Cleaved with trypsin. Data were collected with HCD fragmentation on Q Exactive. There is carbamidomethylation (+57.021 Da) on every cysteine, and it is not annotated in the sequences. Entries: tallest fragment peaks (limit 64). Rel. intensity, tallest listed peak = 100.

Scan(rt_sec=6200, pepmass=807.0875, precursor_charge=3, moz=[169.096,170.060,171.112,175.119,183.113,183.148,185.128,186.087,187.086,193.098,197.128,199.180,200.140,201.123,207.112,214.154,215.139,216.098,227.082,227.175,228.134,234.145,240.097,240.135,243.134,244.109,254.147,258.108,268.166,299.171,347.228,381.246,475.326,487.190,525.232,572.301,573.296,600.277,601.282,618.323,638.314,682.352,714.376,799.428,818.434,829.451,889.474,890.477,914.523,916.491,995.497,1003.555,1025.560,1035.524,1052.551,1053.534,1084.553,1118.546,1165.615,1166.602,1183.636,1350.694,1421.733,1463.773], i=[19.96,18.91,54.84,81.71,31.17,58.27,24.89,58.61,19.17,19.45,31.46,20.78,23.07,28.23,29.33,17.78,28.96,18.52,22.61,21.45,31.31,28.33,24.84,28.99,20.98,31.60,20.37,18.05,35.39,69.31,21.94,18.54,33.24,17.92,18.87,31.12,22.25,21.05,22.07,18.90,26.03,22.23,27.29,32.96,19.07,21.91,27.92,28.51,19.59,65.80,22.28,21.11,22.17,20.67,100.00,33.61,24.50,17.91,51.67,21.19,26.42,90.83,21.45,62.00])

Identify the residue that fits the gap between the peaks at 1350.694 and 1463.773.
They sit 113.079 apart, and that matches leucine or isoleucine (L/I) (residue mass 113.084).

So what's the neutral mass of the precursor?
2418.241 Da, obtained as 3 × (m/z − 1.00728).

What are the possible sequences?
GLWGGEGWILGQIYANNDKLSK - 99%

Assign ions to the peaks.
171.112 (b2); 234.145 (y2); 299.171 (internal LGQ); 347.228 (y3); 475.326 (y4); 600.277 (b6); 818.434 (y7); 889.474 (y8); 890.477 (y8 13C); 1035.524 (y9-17); 1052.551 (y9); 1084.553 (b20-18^2); 1165.615 (y10); 1350.694 (y12); 1463.773 (y13)